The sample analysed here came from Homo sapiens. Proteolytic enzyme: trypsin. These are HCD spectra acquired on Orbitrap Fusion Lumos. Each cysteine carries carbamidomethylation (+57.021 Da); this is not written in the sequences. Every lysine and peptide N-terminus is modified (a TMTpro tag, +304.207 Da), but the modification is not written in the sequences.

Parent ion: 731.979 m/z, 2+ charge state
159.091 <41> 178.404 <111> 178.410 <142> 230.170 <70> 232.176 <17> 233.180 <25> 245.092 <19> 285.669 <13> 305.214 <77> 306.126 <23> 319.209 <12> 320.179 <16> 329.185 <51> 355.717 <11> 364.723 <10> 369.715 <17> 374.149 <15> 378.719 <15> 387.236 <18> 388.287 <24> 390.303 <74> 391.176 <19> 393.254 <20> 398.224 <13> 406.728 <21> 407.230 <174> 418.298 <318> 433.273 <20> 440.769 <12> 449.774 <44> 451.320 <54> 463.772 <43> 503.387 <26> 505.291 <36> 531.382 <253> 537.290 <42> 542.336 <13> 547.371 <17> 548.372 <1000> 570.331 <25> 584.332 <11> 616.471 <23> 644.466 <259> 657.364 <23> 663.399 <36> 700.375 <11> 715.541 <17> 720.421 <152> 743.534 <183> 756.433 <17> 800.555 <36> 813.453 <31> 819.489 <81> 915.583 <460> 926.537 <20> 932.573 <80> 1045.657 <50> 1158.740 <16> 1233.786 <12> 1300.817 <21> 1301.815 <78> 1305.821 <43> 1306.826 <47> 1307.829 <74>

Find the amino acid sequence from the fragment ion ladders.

For precursor m/z 731.979 and charge 2+: neutral mass 1461.943 Da.

The y-ion series, read from the C-terminus, with a start of 19.018 (water plus a proton):
y1 451.320: +432.302 = K(+304.21)
y2 548.372: +97.052 = P
y3 663.399: +115.027 = D
y4 720.421: +57.022 = G
y5 819.489: +99.068 = V
y6 932.573: +113.084 = L/I
y7 1045.657: +113.084 = L/I
Subtract the last y ion from the whole peptide (MH+): 417.29 = L/I with the terminal +304.21

The b series goes from the N-terminus, and its starting value is a proton (1.007):
b1 418.298: +417.291 = L/I with the terminal +304.21
b2 531.382: +113.084 = L/I
b3 644.466: +113.084 = L/I
b4 743.534: +99.068 = V
b5 800.555: +57.021 = G
b6 915.583: +115.028 = D
From the last b ion to the whole peptide (MH+ - H2O): 529.36 = a mass that would fit K(+304.21) + P

The assignment is LILVGDPK, and calculation gives its mass as 1461.942 Da. The masses do not tell L from I, so that choice is not read from the ladders.

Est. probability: 99%
Peak labels: 305.214 = whole tag | 390.303 = a1 | 418.298 = b1 | 451.320 = y1 | 503.387 = a2 | 531.382 = b2 | 548.372 = y2 | 616.471 = a3 | 644.466 = b3 | 663.399 = y3 | 715.541 = a4 | 720.421 = y4 | 743.534 = b4 | 800.555 = b5 | 819.489 = y5 | 915.583 = b6 | 932.573 = y6 | 1045.657 = y7